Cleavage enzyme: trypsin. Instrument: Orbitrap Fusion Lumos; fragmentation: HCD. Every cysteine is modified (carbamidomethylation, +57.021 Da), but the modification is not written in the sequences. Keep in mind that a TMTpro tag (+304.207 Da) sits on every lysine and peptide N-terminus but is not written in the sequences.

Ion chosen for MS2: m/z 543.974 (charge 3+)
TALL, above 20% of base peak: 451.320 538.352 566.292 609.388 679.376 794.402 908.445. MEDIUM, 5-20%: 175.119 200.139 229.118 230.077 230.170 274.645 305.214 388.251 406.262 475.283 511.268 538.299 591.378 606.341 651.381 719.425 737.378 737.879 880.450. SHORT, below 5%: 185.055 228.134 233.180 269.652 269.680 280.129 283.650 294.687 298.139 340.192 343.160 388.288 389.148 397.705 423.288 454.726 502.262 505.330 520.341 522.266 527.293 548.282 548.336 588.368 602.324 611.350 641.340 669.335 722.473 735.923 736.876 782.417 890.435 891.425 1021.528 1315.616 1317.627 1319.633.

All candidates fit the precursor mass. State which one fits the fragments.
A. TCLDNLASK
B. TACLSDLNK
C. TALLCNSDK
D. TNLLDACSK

Chosen: A (TCLDNLASK). Ion matches (b and y): 11 for A, 2 for B, 2 for C and 4 for D.

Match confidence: 99%
Peak identities: y1 at 451.320, y2 at 538.352, y2(2+) at 269.680, y3 at 609.388, y4 at 722.473, b1 at 406.262, b2 at 566.292, b3 at 679.376, b4 at 794.402, b5 at 908.445, b6 at 1021.528, y2-18 at 520.341, y3-18 at 591.378, b2-18 at 548.282, b5-18 at 890.435, b5-17 at 891.425, a3 at 651.381, a5 at 880.450, parent-17(3+) at 538.299, int NL-28 at 200.139, int NL at 228.134, int LD at 229.118, int DN at 230.077, int LDN at 343.160, int CLD at 389.148, whole tag at 305.214